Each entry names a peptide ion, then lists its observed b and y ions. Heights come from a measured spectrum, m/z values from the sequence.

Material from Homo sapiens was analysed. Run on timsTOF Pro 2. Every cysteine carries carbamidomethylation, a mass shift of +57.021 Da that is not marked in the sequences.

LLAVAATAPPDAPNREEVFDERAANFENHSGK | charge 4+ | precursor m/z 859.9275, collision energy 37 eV
[397.2809:100] "b4"
[298.2125:65] "b3"
[542.2681:58] "y5"
[711.4399:57] "b8"
[858.9494:50] "b17^2"
[227.1754:49] "b2"
[615.8024:49] "y11^2"
[818.3792:49] "y7"
[468.3181:47] "b5"
[860.9055:40] "y15^2"
[1474.6670:40] "y13"
[539.3552:37] "b6"
[640.4028:37] "b7"
[1039.5312:33] "b20^2"
[932.4221:32] "y8"
[671.3107:21] "y6"

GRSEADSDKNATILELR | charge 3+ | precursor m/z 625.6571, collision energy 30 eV
[530.3297:100] "y4"
[566.2549:83] "b11^2"
[530.7363:70] "b10^2"
[616.7787:59] "b12^2"
[529.3218:56] "y9^2"
[616.2686:52] "b6"
[417.2456:46] "y3"
[630.3513:43] "y11^2"
[643.4138:41] "y5"
[687.8648:38] "y12^2"
[831.4207:38] "y15^2"
[430.2045:37] "b4"
[729.8628:36] "b14^2"
[703.3005:35] "b7"
[818.3275:33] "b8"
[501.2416:32] "b5"
[1131.5026:31] "b11"
[673.3207:30] "b13^2"
[744.4614:28] "y6"
[929.5414:28] "y8"
[794.3841:27] "b15^2"
[288.2030:26] "y2"
[946.4225:26] "b9"
[815.4985:25] "y7"
[850.9261:23] "b16^2"

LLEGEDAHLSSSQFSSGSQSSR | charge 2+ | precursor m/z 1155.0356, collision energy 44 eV
[942.4276:100] "y9"
[1157.5182:73] "y11"
[708.3271:56] "y7"
[477.2416:53] "y4"
[1331.5822:45] "y13"
[1244.5502:40] "y12"
[865.4050:29] "b8"
[1070.4861:23] "y10"

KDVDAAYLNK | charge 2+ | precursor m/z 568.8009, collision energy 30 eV
[794.4043:100] "y7"
[374.2398:98] "y3"
[876.4462:95] "b8"
[600.2988:92] "b6"
[458.2245:88] "b4"
[529.2617:88] "b5"
[679.3774:72] "y6"
[343.1976:71] "b3"
[990.4891:70] "b9"
[893.4727:69] "y8"
[261.1557:63] "y2"
[1008.4996:56] "y9"
[608.3402:55] "y5"
[763.3621:52] "b7"
[537.3031:14] "y4"

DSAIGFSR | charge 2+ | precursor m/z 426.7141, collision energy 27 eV
[409.2194:100] "y3"
[579.3250:84] "y5"
[650.3621:58] "y6"
[466.2408:53] "y4"
[737.3940:28] "y7"

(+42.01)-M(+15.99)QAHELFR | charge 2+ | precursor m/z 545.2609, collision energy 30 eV
[772.4100:100] "y6"
[701.3729:74] "y5"
[564.3140:70] "y4"
[435.2714:24] "y3"
[322.1874:22] "y2"
[900.4686:18] "y7"
[389.1489:17] "b3"
[526.2078:14] "b4"
[768.3345:12] "b6"
[318.1118:12] "b2"
[915.4029:4] "b7"
[655.2504:4] "b5"

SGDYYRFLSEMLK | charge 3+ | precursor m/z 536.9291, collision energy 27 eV
[761.3740:100] "y12^2"
[732.8632:68] "y11^2"
[867.4645:63] "y7"
[607.3120:60] "y5"
[520.2800:49] "y4"
[675.3497:47] "y10^2"
[720.3961:43] "y6"
[593.8181:21] "y9^2"

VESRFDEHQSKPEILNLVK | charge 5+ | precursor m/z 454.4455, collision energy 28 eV
[473.3082:100] "y4"
[564.7571:87] "b9^2"
[463.2895:72] "y8^2"
[863.3893:72] "b7"
[608.2731:69] "b10^2"
[925.5717:64] "y8"
[898.4523:60] "b15^2"
[359.2653:57] "y3"
[500.7278:52] "b8^2"
[828.5189:52] "y7"
[699.4763:51] "y6"
[785.3682:49] "b13^2"
[825.4465:48] "y14^2"
[672.3206:46] "b11^2"
[1000.4483:43] "b8"
[734.3468:42] "b6"
[841.9103:40] "b14^2"
[527.3370:36] "y9^2"
[1128.5068:34] "b9"
[432.1983:31] "b7^2"
[472.2514:28] "b4"
[1053.6666:28] "y9"
[955.4738:20] "b16^2"
[720.8469:18] "b12^2"
[246.1812:17] "y2"
[586.3923:17] "y5"

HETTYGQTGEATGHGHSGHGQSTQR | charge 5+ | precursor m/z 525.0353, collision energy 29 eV
[759.3513:100] "y15^2"
[644.7981:93] "y12^2"
[723.8327:80] "y14^2"
[632.2675:72] "b5"
[469.2041:71] "b4"
[576.2687:67] "y11^2"
[689.2889:65] "b6"
[491.2572:59] "y4"
[673.3088:53] "y13^2"
[588.2518:50] "b11^2"
[852.3833:50] "y17^2"
[676.3373:36] "y6"
[918.3952:32] "b8"
[813.3962:29] "y7"
[368.1565:19] "b3"
[957.4497:19] "y9"
[1151.5300:9] "y11"

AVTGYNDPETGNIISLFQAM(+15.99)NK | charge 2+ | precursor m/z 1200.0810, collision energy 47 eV
[607.2868:100] "y5"
[721.3151:64] "b7"
[408.1911:60] "y3"
[492.2453:49] "b5"
[1332.6067:45] "b13"
[754.3552:41] "y6"
[1351.7039:38] "y12"
[1105.4796:37] "b11"
[261.1557:36] "y2"
[947.4105:33] "b9"
[867.4393:28] "y7"
[954.4713:24] "y8"

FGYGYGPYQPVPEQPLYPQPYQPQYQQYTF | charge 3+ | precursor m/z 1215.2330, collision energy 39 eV
[905.3828:100] "b8"
[1229.5626:94] "b11"
[686.3144:74] "y5"
[1033.4414:66] "b9"
[588.2453:57] "b5"
[849.3777:55] "y6"
[1462.6638:42] "y11"
[1687.7751:38] "y13"
[1074.4891:31] "y8"
[558.2559:23] "y4"
[1583.7166:23] "b14"
[1202.5476:9] "y9"